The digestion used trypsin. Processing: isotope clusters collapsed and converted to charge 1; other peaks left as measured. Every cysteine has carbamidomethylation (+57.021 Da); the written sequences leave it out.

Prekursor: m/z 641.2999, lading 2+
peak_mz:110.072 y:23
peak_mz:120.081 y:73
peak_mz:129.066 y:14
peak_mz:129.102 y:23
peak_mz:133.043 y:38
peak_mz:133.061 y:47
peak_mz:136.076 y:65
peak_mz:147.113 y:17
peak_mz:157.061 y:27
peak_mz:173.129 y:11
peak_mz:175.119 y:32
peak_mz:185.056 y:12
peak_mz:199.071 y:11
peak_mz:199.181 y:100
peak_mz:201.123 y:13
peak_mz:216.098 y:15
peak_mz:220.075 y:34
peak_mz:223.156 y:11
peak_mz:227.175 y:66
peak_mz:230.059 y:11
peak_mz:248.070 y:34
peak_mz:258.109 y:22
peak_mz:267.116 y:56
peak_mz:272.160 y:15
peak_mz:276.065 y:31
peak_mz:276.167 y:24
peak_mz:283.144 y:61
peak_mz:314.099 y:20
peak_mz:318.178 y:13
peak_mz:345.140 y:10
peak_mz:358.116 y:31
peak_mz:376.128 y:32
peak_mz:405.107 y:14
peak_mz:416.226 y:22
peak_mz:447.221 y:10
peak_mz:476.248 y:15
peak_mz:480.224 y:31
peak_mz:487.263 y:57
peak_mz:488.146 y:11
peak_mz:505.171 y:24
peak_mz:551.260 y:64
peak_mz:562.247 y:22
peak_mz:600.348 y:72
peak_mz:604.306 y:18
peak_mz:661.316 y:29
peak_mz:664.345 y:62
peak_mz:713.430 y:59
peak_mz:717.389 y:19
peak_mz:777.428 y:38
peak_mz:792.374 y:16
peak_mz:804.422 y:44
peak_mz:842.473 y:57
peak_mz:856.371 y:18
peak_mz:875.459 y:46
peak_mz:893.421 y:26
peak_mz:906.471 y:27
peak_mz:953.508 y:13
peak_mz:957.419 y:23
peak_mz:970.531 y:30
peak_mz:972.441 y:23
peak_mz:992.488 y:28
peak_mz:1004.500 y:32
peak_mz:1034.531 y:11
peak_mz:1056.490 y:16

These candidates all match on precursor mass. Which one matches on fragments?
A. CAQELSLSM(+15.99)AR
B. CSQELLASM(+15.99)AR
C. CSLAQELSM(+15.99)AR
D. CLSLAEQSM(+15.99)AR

CSQELLASM(+15.99)AR, candidate B. Ion matches (b and y): 2 for A, 10 for B, 4 for C and 2 for D.

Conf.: very high, 99%
Fragment annotation:
133.043	a1
175.119	y1
220.075	a2
230.059	b2-H2O
248.070	b2
272.160	internal LAS
345.140	internal SQE
358.116	b3-H2O
376.128	b3
416.226	y4-CH4SO
480.224	y4
487.263	y5-CH4SO
488.146	b4-NH3
505.171	b4
551.260	y5
600.348	y6-CH4SO
664.345	y6
713.430	y7-CH4SO
777.428	y7
842.473	y8-CH4SO
906.471	y8
970.531	y9-CH4SO
972.441	b9-CH4SO
1034.531	y9